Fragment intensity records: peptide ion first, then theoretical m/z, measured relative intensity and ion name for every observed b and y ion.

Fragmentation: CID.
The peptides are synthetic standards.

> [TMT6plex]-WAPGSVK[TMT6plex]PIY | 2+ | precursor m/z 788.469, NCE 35
392.218 2 y3
416.250 41 b1
487.287 58 b2
545.329 2 y8++
580.847 2 y9++
592.863 76 b7++
641.361 12 b4
697.932 99 b9++
728.393 6 b5
749.476 16 y4
827.461 8 b6
848.544 3 y5
935.576 4 y6
992.598 6 y7
1089.651 100 y8
1160.688 32 y9
1184.719 8 b7

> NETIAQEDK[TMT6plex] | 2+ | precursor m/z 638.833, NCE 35
244.093 13 b2
345.140 16 b3
374.706 6 y4++
376.276 23 y1
410.224 5 y5++
458.225 15 b4
466.766 3 y6++
491.303 47 y2
517.290 23 y7++
529.262 37 b5
581.811 4 y8++
620.345 76 y3
657.320 11 b6
748.404 50 y4
786.363 18 b7
819.441 100 y5
901.390 10 b8
932.525 21 y6
1033.573 20 y7

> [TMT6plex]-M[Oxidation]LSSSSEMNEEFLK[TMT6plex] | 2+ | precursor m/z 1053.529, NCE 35
376.276 77 y1
377.206 35 b1
489.360 42 y2
490.290 29 b2
570.302 3 y7++
577.322 16 b3
636.428 100 y3
664.354 13 b4
678.339 6 y9++
721.855 3 y10++
751.386 13 b5
765.471 74 y4
838.418 13 b6
865.429 10 y13++
894.513 32 y5
967.460 45 b7
1008.556 74 y6
1098.501 26 b8
1139.597 84 y7
1212.544 16 b9
1268.639 32 y8
1341.586 35 b10
1355.671 58 y9
1442.703 48 y10
1470.629 35 b11
1529.735 61 y11
1616.768 61 y12
1617.697 52 b12
1729.852 39 y13
1730.781 68 b13

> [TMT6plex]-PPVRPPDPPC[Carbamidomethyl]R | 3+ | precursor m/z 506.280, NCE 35
175.119 2 y1
322.645 1 y5++
340.226 5 b4++
419.697 4 y7++
424.276 2 b2
432.202 1 y3
494.793 100 b7++
497.748 4 y8++
523.344 3 b3
529.255 85 y4
543.319 2 b8++
644.282 3 y5
671.861 4 b10++
679.445 3 b4
838.388 1 y7

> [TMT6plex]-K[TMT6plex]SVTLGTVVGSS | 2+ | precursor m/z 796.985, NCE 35
349.172 1 y4
522.845 10 b6++
549.288 2 y6
573.368 44 b7++
587.428 4 b1
606.309 2 y7
622.903 100 b8++
672.437 64 b9++
674.460 2 b2
700.948 49 b10++
719.393 1 y8
744.464 36 b11++
773.529 5 b3
874.576 5 b4
987.660 7 b5
1044.682 3 b6
1145.729 6 b7
1244.798 7 b8
1343.866 1 b9

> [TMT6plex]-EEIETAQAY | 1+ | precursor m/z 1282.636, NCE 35
359.213 1 b1
488.255 16 b2
601.339 15 b3
730.382 36 b4
831.430 32 b5
902.467 46 b6
1030.525 97 b7
1101.562 100 b8

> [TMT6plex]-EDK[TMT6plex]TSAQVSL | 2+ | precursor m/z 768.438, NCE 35
359.213 3 b1
474.240 14 b2
510.292 4 b5++
531.821 4 y8++
545.811 8 b6++
609.840 83 b7++
659.374 72 b8++
702.890 100 b9++
705.378 1 y7
831.498 2 b3
932.545 1 b4
1019.577 1 b5
1062.636 13 y8
1090.615 3 b6
1177.663 3 y9
1218.673 2 b7

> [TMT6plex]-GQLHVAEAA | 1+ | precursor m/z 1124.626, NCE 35
415.250 9 b2
528.334 14 b3
597.299 2 y6
665.393 55 b4
710.383 4 y7
764.462 64 b5
835.499 34 b6
964.541 68 b7
1035.578 100 b8

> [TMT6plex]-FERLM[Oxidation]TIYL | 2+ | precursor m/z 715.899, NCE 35
295.165 8 y2
377.239 2 b1
461.755 4 b5++
506.281 8 b2
512.278 12 b6++
527.784 4 y8++
568.820 51 b7++
650.352 100 b8++
662.382 14 b3
922.502 2 b5
925.518 4 y7
1023.549 2 b6
1054.560 2 y8
1136.634 10 b7